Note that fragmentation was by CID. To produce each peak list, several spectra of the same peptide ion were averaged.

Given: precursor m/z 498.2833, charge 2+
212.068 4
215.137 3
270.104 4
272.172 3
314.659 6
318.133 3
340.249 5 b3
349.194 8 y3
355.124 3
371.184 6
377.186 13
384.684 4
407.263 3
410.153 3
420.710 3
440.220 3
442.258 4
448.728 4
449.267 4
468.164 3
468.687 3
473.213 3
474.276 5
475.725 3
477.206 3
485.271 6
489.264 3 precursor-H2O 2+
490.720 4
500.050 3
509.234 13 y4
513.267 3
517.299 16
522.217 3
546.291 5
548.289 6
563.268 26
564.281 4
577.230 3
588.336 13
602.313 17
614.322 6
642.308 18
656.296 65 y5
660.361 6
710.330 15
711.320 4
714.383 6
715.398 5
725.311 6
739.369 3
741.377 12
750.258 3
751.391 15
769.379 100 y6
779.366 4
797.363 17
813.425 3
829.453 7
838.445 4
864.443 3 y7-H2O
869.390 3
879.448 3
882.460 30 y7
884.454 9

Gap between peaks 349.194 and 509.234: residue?
Taking the difference yields 160.040, in agreement with cysteine (C) with carbamidomethylation, residue mass 160.031.

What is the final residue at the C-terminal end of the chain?
K, that is, lysine.

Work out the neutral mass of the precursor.
The value is 994.552 Da, the product of (m/z − 1.00728) and 2.

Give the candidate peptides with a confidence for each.
ILIFC[Carbamidomethyl]TTK 99%

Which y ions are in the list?
y3, y4, y5, y6 and y7.

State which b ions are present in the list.
b3.